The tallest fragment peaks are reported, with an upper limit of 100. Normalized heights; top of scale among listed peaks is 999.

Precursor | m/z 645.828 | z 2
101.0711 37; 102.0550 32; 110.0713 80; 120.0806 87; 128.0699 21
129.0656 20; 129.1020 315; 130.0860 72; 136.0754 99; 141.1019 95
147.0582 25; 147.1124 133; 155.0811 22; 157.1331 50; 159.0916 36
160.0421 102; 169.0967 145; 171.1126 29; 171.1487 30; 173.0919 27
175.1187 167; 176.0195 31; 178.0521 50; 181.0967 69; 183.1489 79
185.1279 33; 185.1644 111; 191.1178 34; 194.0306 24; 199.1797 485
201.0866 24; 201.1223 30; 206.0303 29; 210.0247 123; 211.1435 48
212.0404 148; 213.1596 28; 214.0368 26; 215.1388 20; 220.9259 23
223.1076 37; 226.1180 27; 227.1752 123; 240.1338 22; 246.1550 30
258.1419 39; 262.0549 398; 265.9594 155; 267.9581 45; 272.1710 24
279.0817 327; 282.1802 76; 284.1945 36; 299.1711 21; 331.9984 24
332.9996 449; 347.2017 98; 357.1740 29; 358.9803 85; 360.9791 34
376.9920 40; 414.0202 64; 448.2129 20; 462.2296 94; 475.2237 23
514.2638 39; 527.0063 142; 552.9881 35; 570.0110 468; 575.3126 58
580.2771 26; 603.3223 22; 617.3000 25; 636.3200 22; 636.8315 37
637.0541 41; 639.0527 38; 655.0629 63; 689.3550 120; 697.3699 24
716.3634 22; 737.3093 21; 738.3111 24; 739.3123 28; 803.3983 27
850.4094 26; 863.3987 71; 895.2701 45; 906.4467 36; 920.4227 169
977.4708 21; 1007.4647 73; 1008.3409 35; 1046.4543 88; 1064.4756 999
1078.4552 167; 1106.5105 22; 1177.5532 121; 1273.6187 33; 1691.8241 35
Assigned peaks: 1064.4756 -> y10, 199.1797 -> a2, 920.4227 -> y8, 175.1187 -> y1, 227.1752 -> b2, 1177.5532 -> y11, 689.3550 -> y6, 347.2017 -> y3, 462.2296 -> y4, 1046.4543 -> y10-18, 1007.4647 -> y9, 863.3987 -> y7, 575.3126 -> y5, 258.1419 -> internal IGS, 284.1945 -> b3, 246.1550 -> y2, 580.2771 -> y11-18^2, 240.1338 -> internal IGS-18
Top candidate: IIGSGC(pam)NLDTAR - 90%
Modified residues: propionamide on C6; Theoretical neutral mass: 1289.6398 Da; Share of listed intensity explained: 33%; Cleavages seen: 11 of 11; Taxon: Mus musculus; Observed mass: 1289.641 Da

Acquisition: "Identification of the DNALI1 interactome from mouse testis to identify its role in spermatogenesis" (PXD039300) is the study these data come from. organism=Mus musculus. The digestion used trypsin. Multiply charged fragments may be listed at their singly charged m/z, since the data were charge-deconvoluted.